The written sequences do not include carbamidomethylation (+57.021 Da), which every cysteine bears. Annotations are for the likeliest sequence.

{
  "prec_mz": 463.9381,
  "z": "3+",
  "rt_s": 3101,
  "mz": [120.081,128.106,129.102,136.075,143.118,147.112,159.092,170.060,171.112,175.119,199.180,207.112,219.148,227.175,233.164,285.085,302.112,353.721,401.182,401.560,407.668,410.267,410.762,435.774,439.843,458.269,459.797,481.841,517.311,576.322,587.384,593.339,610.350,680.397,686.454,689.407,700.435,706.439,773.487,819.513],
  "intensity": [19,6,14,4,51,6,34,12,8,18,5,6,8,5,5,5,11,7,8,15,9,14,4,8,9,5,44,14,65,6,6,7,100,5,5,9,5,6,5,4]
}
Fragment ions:
136.075,imm(Y)
143.118,a2
159.092,imm(W)
171.112,b2
175.119,y1
199.180,internal II-CO
227.175,internal II
302.112,internal WD
353.721,y5++
401.182,internal WDV
410.267,y6++
459.797,y7++
517.311,y8++
576.322,y4-NH3
610.350,y9++
689.407,y5-NH3
706.439,y5
819.513,y6
Sequence: GLWDVIIYVRR
Probability correct: 0.99
Alternative assignments: n/a
Share of listed intensity explained: 69%

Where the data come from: Dissociation method: HCD. The peptides are synthetic standards.